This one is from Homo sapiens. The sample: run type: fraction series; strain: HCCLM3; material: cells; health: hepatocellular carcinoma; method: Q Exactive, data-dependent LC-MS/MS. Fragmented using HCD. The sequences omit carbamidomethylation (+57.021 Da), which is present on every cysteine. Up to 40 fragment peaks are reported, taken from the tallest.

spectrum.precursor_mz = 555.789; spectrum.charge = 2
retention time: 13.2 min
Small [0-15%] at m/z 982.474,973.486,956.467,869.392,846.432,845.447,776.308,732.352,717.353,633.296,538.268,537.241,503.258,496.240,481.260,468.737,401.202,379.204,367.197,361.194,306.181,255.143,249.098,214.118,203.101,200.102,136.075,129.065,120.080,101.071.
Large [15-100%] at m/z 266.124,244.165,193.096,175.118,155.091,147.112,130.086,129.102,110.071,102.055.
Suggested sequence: HQLVHEGYK, probability 99%
Modified residues: none
Calculated monoisotopic mass: 1109.5618 Da
Explained intensity: 59%
Bond coverage: 7 of 8
From protein: Serine/threonine-protein phosphatase 6 catalytic subunit (PPP6C, O00743)
Protein positions: 237-245
Taxon: Homo sapiens
Precursor neutral mass: 1109.563 Da
Annotation: {"imm Q": 101.071, "imm E": 102.055, "imm H": 110.071, "y1-H2O": 129.102, "y1-NH3": 130.086, "imm Y": 136.075, "y1": 147.112, "b2-NH3": 249.098, "b2": 266.124, "b3-H2O": 361.194, "y3": 367.197, "b3": 379.204, "b7++": 401.202, "y4": 496.240, "y5": 633.296, "y7": 845.447}